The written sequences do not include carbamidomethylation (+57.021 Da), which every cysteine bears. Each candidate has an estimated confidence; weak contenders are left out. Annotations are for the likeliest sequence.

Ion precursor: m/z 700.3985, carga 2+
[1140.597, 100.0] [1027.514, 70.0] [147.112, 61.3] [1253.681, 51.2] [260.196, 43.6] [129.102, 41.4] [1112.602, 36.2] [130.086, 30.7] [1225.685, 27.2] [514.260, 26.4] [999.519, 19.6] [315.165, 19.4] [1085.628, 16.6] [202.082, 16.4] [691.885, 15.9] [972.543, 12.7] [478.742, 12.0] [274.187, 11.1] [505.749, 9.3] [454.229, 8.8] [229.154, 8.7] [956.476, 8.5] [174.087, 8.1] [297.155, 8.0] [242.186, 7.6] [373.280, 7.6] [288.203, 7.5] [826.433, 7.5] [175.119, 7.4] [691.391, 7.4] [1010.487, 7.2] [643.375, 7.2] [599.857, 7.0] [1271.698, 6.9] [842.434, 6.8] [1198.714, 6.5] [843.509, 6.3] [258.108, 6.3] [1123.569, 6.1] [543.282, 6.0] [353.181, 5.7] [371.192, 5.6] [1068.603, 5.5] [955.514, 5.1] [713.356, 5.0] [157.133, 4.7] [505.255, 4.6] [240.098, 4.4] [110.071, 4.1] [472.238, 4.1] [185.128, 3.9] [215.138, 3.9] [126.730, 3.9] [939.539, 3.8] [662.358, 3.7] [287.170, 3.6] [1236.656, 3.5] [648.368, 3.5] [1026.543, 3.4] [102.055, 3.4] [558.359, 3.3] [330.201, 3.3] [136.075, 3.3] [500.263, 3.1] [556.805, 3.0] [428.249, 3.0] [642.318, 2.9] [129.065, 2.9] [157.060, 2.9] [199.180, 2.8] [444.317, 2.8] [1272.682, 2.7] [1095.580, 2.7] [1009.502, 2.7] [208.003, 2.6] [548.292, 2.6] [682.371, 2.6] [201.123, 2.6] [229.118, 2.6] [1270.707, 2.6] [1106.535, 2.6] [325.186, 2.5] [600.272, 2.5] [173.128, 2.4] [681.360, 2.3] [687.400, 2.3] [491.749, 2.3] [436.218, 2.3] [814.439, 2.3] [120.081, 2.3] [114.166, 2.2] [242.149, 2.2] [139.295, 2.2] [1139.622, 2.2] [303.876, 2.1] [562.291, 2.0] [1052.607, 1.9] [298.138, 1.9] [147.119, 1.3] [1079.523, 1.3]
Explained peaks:
- Imm-E, 102.055
- y1-H2O, 129.102
- y1-NH3, 130.086
- y1, 147.112
- int(AL-CO), 157.133
- int(SL-CO), 173.128
- a2, 174.087
- int(AL), 185.128
- int(SL), 201.123
- b2, 202.082
- y2-H2O, 242.186
- y2, 260.196
- a3, 287.170
- b3-H2O, 297.155
- b3-NH3, 298.138
- b3, 315.165
- y3, 373.280
- b4, 428.249
- y4, 444.317
- b8++, 478.742
- b9-H2O++, 505.255
- b9-NH3++, 505.749
- b9++, 514.260
- y5, 558.359
- b10-NH3++, 562.291
- y10++, 599.857
- y11++, 643.375
- y6, 687.400
- precursor-H2O++, 691.391
- precursor-NH3++, 691.885
- a7, 814.439
- b7, 842.434
- y7, 843.509
- y8-NH3, 955.514
- b8, 956.476
- y8, 972.543
- a9, 999.519
- b9-H2O, 1009.502
- b9-NH3, 1010.487
- b9, 1027.514
- y9-NH3, 1068.603
- y9, 1085.628
- a10, 1112.602
- b10-NH3, 1123.569
- b10, 1140.597
- y10, 1198.714
- a11, 1225.685
- b11-NH3, 1236.656
- b11, 1253.681
Leading candidate: NSLLERENALLK 99%
Calculated monoisotopic mass: 1398.7831 Da | Explained intensity: 80% | Source protein: TSC22 domain family protein 2 (TSC22D2, O75157) | Position in protein: 723-734 | Protein's organism: Homo sapiens | Order not fixed by the main ion series: none

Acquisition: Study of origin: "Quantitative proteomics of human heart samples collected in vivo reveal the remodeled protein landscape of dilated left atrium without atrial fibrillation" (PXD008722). The analysed material came from Homo sapiens. Recorded for this sample: material: right atrium biopsy; clinical group: mitral valve regurgitation; fraction: 12. The peptides result from digestion with trypsin. Acquisition details: instrument Q Exactive, fragmentation HCD.